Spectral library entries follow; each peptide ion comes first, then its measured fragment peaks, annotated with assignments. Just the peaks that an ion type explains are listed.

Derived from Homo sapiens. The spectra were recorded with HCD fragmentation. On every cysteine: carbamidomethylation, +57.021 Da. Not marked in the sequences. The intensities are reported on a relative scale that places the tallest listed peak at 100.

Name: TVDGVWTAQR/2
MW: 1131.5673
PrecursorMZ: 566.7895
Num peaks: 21
155.081 3 int(TA-H2O)
159.092 3 immonium W
173.093 9 int(TA)
173.129 100 a2
175.119 11 y1
183.113 3 b2-H2O
201.124 27 b2
215.103 4 int(VD)
272.125 4 int(VDG)
316.151 7 b3
355.161 10 b4-H2O
373.171 9 b4
374.215 7 y3
454.230 5 b5-H2O
475.262 17 y4
644.319 3 y5-NH3
661.342 68 y5
760.409 6 y6
817.431 31 y7
914.445 4 y8-H2O
932.459 99 y8
Reliability: 0.99

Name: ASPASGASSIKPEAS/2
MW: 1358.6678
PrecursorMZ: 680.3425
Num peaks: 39
131.082 4 a2
141.102 18 int(PA-CO)
159.077 6 b2
169.097 27 int(PA)
177.088 3 y2
199.108 2 int(PE-CO)
227.103 11 int(PE)
238.119 15 b3-H2O
256.129 28 b3
298.140 10 int(PEA)
299.171 6 a4
313.151 6 int(PASG)
327.166 8 b4
384.189 12 int(PASGA)
396.187 5 b5-H2O
403.183 34 y4
414.198 3 b5
426.234 9 int(KPEA)
453.209 9 b6-H2O
471.220 8 b6
513.267 6 y5-H2O
524.252 2 b7-H2O
531.279 30 y5
542.256 2 b7
583.298 5 b13-H2O(2+)
592.302 31 b13(2+)
601.307 100 y13(2+)
644.362 7 y6
671.334 10 p-H2O(2+)
713.380 2 y7-H2O
731.392 12 y7
811.399 2 b10-H2O
818.424 29 y8
889.456 12 y9
928.474 3 y10-H2O
946.480 24 y10
1033.518 45 y11
1104.553 13 y12
1201.606 6 y13
Reliability: 0.99

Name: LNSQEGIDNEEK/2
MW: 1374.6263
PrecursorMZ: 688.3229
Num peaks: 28
102.056 19 immonium E
129.103 22 y1-H2O
130.087 9 y1-NH3
147.113 17 y1
187.072 8 int(EG)
200.140 9 a2
202.083 7 int(NS)
211.107 34 b2-NH3
216.099 20 int(SQ)
228.135 66 b2
258.146 10 y2-H2O
276.155 18 y2
297.155 7 b3-H2O
315.167 26 b3
345.139 5 int(SQE)
387.188 5 y3-H2O
519.241 19 y4
612.261 6 b6-NH3
617.247 7 y5-NH3
634.262 46 y5
747.346 17 y6
804.374 90 y7
915.400 18 y8-H2O
933.419 100 y8
1044.452 26 y9-NH3
1061.477 9 y9
1148.511 67 y10
1262.554 7 y11
Reliability: 0.99

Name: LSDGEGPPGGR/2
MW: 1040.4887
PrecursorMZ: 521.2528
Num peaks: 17
102.056 28 immonium E
173.129 30 a2
175.120 5 y1
183.113 5 b2-H2O
201.123 24 b2
244.094 5 int(GEG)
289.162 8 y3
298.140 9 b3-H2O
386.214 13 y4
483.268 50 y5
512.250 9 p-H2O(2+)
540.290 100 y6
669.331 13 y7
726.354 46 y8
841.378 58 y9
910.396 8 y10-H2O
928.413 48 y10
Reliability: 0.99

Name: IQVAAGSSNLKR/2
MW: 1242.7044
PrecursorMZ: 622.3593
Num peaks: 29
171.113 4 int(VA)
175.119 16 y1
200.139 2 int(QV-CO)
225.123 30 b2-NH3
228.133 3 int(QV)
242.150 100 b2
299.171 6 int(QVA)
303.215 2 y2
341.218 20 b3
370.208 3 int(QVAA)
372.209 2 y7-H2O(2+)
381.217 3 y7(2+)
412.254 4 b4
416.736 7 y8(2+)
452.255 10 y9(2+)
501.786 9 y10(2+)
530.343 3 y4
556.811 7 y11-H2O(2+)
557.307 10 y11-NH3(2+)
617.369 7 y5
704.401 11 y6
744.401 2 y7-NH3
761.424 57 y7
832.463 56 y8
886.480 4 y9-NH3
903.500 87 y9
984.567 3 y10-H2O
985.537 3 y10-NH3
1002.570 89 y10
Reliability: 0.99